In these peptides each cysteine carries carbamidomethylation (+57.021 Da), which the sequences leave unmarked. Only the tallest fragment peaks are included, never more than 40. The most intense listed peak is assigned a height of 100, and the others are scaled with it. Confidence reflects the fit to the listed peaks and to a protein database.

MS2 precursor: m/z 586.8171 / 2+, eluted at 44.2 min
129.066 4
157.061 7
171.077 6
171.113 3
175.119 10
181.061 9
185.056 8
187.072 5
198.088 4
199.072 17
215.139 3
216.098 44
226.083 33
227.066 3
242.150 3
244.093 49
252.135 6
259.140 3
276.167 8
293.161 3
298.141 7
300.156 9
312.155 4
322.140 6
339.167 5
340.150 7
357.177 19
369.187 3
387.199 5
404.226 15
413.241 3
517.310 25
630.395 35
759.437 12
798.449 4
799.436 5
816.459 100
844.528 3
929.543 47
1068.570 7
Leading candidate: NEIGELLQTR 99%
Chemical formula: C49H85N15O18 | Theoretical neutral mass: 1171.6197 Da | Precursor mass error: -0.0 ppm | Intensity explained: 82% | Cleavages seen: 8 of 9 | Source protein: Adenylosuccinate synthetase isozyme 2 (ADSS2, P30520) | Location: 315-324 | Organism: Homo sapiens | Order not shown by the fragments: N1-E2
Peak assignments: 171.113 (internal IG), 175.119 (y1), 187.072 (internal GE), 216.098 (a2), 226.083 (b2-18), 227.066 (b2-17), 242.150 (internal LQ), 244.093 (b2), 259.140 (y2-17), 276.167 (y2), 300.156 (internal EIG), 339.167 (b3-18), 340.150 (b3-17), 357.177 (b3), 387.199 (y3-17), 404.226 (y3), 413.241 (internal IGEL), 517.310 (y4), 630.395 (y5), 759.437 (y6), 798.449 (y7-18), 799.436 (y7-17), 816.459 (y7), 929.543 (y8)

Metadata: The sample was sourced from Homo sapiens. The fragments were produced by HCD.